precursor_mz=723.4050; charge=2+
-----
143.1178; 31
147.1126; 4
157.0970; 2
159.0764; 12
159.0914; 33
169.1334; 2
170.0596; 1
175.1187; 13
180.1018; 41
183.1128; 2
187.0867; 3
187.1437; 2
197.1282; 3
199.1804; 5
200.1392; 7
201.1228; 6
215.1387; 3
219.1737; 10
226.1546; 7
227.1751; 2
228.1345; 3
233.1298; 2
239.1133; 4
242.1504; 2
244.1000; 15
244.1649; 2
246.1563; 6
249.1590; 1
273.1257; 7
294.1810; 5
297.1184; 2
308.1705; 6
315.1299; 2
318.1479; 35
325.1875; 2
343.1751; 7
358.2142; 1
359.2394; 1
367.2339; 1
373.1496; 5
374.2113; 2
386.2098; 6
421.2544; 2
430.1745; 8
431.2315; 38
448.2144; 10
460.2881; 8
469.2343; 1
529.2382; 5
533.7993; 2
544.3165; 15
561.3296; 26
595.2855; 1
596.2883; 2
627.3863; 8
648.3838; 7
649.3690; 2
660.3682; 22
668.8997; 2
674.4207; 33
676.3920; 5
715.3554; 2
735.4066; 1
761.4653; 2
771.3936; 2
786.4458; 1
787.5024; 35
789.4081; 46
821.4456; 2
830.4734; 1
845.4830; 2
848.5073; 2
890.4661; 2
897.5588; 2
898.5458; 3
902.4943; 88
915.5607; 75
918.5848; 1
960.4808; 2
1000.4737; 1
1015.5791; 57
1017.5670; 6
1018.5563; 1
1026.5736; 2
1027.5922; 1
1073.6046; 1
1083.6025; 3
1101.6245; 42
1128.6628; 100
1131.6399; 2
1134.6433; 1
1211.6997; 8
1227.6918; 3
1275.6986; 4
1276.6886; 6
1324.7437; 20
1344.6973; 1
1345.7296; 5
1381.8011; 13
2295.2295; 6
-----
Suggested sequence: [+57.0215]-LM[+15.9949]LLLEVISGER
Match confidence: 90%
PTMs: carbamidomethylation on the N-terminus and oxidation on M2
Chemical formula: C63H112N16O20S
Intensity explained: 47%
Bonds covered: 8 of 11
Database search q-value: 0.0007
Order not shown by the fragments: V7-I8, S9-E11
Annotation:
ion	m/z
a1	143.12
y1	175.12
internal IS-18	183.11
internal LL-28	199.18
internal IS	201.12
internal LL	227.18
b2	318.15
y3-18	343.18
b3-64	367.23
internal M[+15.9949]LL	374.21
b3	431.23
y4	448.21
b4	544.32
y6	660.37
y7-18	771.39
b6	786.45
y7	789.41
y8	902.49
y9	1015.58
y10	1128.66
y11-64	1211.70
y11	1275.70

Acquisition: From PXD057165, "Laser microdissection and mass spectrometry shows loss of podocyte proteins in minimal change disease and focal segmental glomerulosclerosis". The sample material stems from Homo sapiens. Sample details: material: kidney glomeruli (laser-microdissected, FFPE biopsy); clinical group: control (time zero kidney transplant). Digestion enzyme: trypsin. Source instrument: Q Exactive.